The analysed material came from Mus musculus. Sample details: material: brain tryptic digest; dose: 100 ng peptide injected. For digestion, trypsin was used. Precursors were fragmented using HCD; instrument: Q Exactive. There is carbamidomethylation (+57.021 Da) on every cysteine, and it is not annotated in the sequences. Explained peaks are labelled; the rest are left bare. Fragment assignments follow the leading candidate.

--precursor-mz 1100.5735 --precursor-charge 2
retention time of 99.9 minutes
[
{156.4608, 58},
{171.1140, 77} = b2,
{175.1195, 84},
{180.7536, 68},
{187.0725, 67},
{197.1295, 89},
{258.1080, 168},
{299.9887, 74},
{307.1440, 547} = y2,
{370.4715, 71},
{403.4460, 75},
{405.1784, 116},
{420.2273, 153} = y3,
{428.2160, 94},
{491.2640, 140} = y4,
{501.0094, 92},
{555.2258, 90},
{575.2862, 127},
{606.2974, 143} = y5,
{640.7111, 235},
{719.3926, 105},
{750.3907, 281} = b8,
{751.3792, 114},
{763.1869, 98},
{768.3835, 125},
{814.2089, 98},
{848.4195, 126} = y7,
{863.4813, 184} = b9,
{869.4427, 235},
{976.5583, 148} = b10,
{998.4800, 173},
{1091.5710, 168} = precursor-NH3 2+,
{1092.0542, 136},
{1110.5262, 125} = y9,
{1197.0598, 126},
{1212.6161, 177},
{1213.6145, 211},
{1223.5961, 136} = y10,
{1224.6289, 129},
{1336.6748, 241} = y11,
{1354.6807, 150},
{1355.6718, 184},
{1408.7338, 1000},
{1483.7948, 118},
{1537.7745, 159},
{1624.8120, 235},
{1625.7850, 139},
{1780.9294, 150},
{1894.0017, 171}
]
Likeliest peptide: LGANSGLHIIIFDEIDAICK as its M+1 isotope
Assignment confidence: 0.90
Mods: only the fixed ones | Monoisotopic mass: 2198.1405 Da | Matched intensity: 31% | Protein match: Vesicle-fusing ATPase (Nsf, P46460) | Location: 316-335 | Species: Mus musculus | Observed mass: 2199.132 Da (M+1 peak)